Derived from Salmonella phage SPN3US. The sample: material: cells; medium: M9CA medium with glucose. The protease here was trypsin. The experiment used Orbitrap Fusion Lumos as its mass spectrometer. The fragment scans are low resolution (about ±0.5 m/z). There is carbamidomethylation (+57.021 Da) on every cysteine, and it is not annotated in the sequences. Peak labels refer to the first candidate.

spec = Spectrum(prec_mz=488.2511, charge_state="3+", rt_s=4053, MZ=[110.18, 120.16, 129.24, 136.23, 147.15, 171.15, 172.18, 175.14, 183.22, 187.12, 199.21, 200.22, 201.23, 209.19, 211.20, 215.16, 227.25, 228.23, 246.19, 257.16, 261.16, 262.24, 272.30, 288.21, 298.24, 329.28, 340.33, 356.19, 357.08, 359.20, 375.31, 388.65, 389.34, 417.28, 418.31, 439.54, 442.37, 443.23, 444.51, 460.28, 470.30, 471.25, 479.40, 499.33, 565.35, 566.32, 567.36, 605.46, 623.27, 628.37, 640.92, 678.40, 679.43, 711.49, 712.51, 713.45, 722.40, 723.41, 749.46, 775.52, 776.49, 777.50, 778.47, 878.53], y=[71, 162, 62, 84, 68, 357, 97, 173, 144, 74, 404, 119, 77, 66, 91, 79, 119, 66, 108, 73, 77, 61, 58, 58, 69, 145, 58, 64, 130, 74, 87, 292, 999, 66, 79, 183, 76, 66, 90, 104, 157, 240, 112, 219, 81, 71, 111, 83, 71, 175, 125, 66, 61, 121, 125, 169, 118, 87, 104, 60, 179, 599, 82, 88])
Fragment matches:
136.23: imm. Y
175.14: y1
272.30: y2
329.28: y3
418.31: b8++
442.37: y4
499.33: y5
623.27: b6
628.37: y6
722.40: b7
Likeliest peptide: SPM(ox)YAGVIEGIGPR
Est. probability: 0.90
Modifications: oxidation on M3
Elemental formula: C64H103N17O20S
Calculated monoisotopic mass: 1461.7286 Da
Error: +2.0 ppm
Bonds covered: 8 of 13
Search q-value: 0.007
Order not fixed by the main ion series: S1-G6